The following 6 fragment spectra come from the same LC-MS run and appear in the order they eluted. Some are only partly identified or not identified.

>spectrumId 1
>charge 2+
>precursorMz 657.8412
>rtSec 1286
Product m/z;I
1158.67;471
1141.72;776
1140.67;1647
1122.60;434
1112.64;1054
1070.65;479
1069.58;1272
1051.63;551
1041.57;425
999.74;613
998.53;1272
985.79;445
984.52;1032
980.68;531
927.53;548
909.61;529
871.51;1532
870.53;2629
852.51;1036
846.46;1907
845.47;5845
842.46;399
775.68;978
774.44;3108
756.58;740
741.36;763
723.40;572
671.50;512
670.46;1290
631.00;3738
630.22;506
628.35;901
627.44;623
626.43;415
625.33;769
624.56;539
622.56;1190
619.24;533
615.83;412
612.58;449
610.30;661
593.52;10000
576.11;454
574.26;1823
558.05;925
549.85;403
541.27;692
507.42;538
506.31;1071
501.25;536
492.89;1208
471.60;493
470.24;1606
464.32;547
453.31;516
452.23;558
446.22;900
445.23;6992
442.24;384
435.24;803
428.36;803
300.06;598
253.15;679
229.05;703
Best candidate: EALRAEAEGAAAR (confidence 0.99)
Fragment assignments: 428.36 (y5-NH3), 442.24 (a4), 445.23 (y5), 446.22 (y5 13C), 452.23 (b4-H2O), 470.24 (b4), 541.27 (b5), 558.05 (y11++), 574.26 (y6), 593.52 (y12++), 627.44 (y7-H2O), 628.35 (y7-NH3), 670.46 (b6), 671.50 (b6 13C), 723.40 (b7-H2O), 741.36 (b7), 774.44 (y8), 842.46 (a8), 845.47 (y9), 846.46 (y9 13C), 852.51 (b8-H2O), 870.53 (b8), 871.51 (b8 13C), 909.61 (b9-H2O), 927.53 (b9), 984.52 (y10-NH3), 998.53 (b10), 1041.57 (a11), 1051.63 (b11-H2O), 1069.58 (b11), 1070.65 (b11 13C), 1112.64 (a12), 1122.60 (b12-H2O), 1140.67 (b12), 1141.72 (b12 13C)

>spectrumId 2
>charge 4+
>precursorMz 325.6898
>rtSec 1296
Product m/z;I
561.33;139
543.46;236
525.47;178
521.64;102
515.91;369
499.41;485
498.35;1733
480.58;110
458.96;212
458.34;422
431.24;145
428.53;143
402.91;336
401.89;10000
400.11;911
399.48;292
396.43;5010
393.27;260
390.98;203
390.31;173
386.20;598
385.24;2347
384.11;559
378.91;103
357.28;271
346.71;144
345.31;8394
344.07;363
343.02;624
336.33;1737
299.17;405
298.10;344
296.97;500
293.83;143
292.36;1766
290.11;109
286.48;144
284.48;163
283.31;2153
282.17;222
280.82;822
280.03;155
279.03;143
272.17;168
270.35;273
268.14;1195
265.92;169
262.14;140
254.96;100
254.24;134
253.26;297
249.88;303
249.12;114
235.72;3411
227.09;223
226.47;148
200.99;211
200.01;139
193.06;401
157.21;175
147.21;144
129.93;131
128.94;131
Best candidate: IRDLLERQEK (confidence 0.99)
Fragment assignments: 268.14 (y6+++), 270.35 (b2), 280.82 (y4++), 336.33 (y5-H2O++ or b8-H2O+++), 345.31 (y5++), 357.28 (a3), 385.24 (b3), 396.43 (y9+++), 401.89 (y6++), 458.34 (y7++), 498.35 (b4), 499.41 (b4 13C), 515.91 (y8++)

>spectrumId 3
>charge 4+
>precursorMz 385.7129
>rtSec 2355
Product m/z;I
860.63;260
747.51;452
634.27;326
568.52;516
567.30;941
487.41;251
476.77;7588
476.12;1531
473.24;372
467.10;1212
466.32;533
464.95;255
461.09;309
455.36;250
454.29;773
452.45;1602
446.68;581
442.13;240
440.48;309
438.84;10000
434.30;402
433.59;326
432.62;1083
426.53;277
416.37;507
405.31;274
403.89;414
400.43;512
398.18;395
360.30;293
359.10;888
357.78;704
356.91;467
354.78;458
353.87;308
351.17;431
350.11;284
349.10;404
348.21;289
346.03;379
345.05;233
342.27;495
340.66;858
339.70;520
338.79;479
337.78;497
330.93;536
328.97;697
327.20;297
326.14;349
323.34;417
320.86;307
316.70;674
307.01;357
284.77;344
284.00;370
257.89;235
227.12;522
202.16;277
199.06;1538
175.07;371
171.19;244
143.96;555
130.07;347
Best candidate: ILDRC[Carbamidomethyl]DSILIHGK (confidence 0.99)
Fragment assignments: 199.06 (a2), 227.12 (b2), 340.66 (y6++), 342.27 (b3), 432.62 (y8-H2O++ or y11-H2O+++), 438.84 (y11+++), 454.29 (y4), 455.36 (y4 13C), 567.30 (y5)

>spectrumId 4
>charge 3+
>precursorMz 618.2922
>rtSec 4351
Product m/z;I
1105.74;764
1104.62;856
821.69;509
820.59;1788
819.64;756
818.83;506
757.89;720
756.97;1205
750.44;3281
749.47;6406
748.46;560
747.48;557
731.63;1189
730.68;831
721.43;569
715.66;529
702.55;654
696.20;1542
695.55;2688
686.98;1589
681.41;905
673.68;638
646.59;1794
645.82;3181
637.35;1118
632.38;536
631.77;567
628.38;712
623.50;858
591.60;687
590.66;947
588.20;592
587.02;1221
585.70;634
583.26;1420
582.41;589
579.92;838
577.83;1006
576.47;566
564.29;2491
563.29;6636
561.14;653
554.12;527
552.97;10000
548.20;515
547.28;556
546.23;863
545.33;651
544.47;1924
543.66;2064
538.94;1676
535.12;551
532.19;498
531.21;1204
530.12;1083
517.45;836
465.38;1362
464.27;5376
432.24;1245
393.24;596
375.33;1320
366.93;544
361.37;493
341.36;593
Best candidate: unknown

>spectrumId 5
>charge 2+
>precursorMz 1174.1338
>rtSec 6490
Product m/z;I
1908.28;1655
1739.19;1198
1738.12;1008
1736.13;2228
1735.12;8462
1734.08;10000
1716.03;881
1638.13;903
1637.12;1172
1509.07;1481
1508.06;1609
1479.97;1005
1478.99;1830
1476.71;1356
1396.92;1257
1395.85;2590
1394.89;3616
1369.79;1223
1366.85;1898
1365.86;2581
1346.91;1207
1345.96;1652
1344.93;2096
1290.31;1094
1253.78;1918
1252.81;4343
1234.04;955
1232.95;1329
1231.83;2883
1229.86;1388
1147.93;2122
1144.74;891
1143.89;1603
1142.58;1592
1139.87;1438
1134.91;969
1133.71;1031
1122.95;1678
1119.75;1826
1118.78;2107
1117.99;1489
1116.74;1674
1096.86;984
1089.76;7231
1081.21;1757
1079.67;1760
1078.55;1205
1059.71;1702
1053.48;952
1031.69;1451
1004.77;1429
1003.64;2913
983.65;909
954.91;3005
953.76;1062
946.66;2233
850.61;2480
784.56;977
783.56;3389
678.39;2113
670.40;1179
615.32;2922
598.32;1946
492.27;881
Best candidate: GIPKDVTELYLDGNQFTLVPK (confidence 0.90)
Fragment assignments: 946.66 (y8), 953.76 (b9), 1003.64 (y9), 1004.77 (y9 13C), 1116.74 (b10), 1118.78 (y10), 1119.75 (y10 13C), 1229.86 (b11), 1231.83 (y11), 1232.95 (y11 13C), 1344.93 (b12), 1345.96 (b12 13C), 1394.89 (y12), 1395.85 (y12 13C), 1508.06 (y13), 1509.07 (y13 13C), 1637.12 (y14), 1638.13 (y14 13C), 1738.12 (y15), 1739.19 (y15 13C)

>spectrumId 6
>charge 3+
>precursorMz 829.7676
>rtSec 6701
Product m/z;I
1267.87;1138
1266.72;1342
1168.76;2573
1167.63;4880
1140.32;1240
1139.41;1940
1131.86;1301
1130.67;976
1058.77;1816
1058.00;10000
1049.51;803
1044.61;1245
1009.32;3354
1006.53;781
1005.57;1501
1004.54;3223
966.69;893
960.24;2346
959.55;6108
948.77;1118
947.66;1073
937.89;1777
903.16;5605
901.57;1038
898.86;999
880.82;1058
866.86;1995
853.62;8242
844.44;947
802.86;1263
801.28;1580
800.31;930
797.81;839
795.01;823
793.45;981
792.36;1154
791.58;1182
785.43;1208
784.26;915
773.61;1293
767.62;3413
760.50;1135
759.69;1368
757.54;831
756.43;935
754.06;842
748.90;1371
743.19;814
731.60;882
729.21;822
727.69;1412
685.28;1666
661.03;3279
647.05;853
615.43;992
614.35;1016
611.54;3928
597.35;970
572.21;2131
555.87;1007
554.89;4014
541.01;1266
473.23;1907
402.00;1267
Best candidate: LPYPWVGTGHLVYGGYLYYIR (confidence 0.98)
Fragment assignments: 554.89 (b10++), 597.35 (y4-NH3), 611.54 (b11++), 614.35 (y4), 661.03 (b12++), 756.43 (b6), 866.86 (y15++), 937.89 (b17++), 947.66 (y7), 1004.54 (y8), 1005.57 (y8 13C), 1009.32 (y17++), 1058.00 (y18++), 1139.41 (y19++), 1167.63 (y9), 1168.76 (y9 13C), 1266.72 (y10), 1267.87 (y10 13C)

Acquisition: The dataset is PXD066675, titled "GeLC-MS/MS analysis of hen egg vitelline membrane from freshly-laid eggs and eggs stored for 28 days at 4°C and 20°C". organism=Gallus gallus. Recorded for this sample: strain: Lohmann Tradition laying hens; material: egg vitelline membrane; time: 28 days storage; treatment: storage at 20 °C. The proteins were cleaved with trypsin. Recorded on LTQ Orbitrap Velos. Fragment masses are of low resolution, good to about 0.5 m/z.